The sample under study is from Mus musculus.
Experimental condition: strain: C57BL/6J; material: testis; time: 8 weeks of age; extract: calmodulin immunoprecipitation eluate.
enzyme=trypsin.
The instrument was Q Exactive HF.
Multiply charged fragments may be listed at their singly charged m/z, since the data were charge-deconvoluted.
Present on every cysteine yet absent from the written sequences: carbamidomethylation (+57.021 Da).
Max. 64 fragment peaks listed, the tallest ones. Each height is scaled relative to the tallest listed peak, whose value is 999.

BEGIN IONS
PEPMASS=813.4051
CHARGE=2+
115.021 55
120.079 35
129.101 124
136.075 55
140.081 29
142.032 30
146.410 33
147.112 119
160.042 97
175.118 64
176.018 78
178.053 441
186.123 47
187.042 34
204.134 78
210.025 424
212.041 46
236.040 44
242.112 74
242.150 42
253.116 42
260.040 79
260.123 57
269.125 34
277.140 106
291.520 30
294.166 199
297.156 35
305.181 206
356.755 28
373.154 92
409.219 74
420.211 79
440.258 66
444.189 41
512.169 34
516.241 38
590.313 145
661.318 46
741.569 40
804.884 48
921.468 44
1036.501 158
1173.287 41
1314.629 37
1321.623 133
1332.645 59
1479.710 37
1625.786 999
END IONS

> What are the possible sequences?
HRPGSISWDGLDTGK
ID confidence: 99%

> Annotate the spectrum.
y1-H2O 129.101 | y1 147.112 | y2-H2O 186.123 | y2 204.134 | internal PGS 242.112 | b2-NH3 277.140 | b2 294.166 | y3 305.181 | y4 420.211 | y6 590.313 | b12 2+ 661.318 | p-NH3 2+ 804.884 | b8 921.468 | b9 1036.501 | y13-H2O 1314.629 | b12 1321.623 | y13 1332.645 | b14 1479.710

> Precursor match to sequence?
The error is -0.1 ppm, given a calculated m/z of 813.4052.

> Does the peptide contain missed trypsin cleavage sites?
No, none.